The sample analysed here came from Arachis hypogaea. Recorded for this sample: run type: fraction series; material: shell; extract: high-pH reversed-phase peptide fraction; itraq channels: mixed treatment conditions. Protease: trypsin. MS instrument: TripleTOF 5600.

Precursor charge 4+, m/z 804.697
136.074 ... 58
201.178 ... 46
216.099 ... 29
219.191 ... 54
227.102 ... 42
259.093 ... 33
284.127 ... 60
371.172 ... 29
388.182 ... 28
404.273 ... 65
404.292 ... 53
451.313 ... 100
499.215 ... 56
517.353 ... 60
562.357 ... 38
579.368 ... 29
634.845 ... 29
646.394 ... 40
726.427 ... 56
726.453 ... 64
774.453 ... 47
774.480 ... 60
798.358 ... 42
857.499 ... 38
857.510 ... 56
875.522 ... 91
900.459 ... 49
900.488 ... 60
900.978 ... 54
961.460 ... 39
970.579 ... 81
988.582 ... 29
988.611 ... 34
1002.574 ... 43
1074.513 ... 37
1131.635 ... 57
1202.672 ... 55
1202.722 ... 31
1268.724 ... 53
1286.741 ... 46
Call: (itraq8)-VIEQTLNTTIPEGSQVAQYLFQK(itraq8)
Confidence in the match: 90%
Mods: an iTRAQ 8-plex tag on the N-terminus and an iTRAQ 8-plex tag on K23
Chemical formula: C131[13C]14H235N35[15N]2O44
Matched intensity: 42%
Bond coverage: 10 of 22
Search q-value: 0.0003
Protein: CoA carboxyltransferase N-terminal domain-containing protein (Ahy_B05g077376, A0A444Z4W4)
Residues: 21-43
Assignments:
136.074 ... 58 immonium Y
201.178 ... 46 n/a
216.099 ... 29 n/a
219.191 ... 54 n/a
227.102 ... 42 n/a
259.093 ... 33 n/a
284.127 ... 60 n/a
371.172 ... 29 n/a
388.182 ... 28 n/a
404.273 ... 65 b1
404.292 ... 53 n/a
451.313 ... 100 y1
499.215 ... 56 n/a
517.353 ... 60 b2
562.357 ... 38 y2-NH3
579.368 ... 29 y2
634.845 ... 29 n/a
646.394 ... 40 b3
726.427 ... 56 n/a
726.453 ... 64 y3
774.453 ... 47 b4
774.480 ... 60 n/a
798.358 ... 42 n/a
857.499 ... 38 b5-H2O
857.510 ... 56 n/a
875.522 ... 91 b5
900.459 ... 49 n/a
900.488 ... 60 n/a
900.978 ... 54 n/a
961.460 ... 39 n/a
970.579 ... 81 b6-H2O
988.582 ... 29 n/a
988.611 ... 34 b6
1002.574 ... 43 y5
1074.513 ... 37 n/a
1131.635 ... 57 n/a
1202.672 ... 55 n/a
1202.722 ... 31 n/a
1268.724 ... 53 n/a
1286.741 ... 46 b9-H2O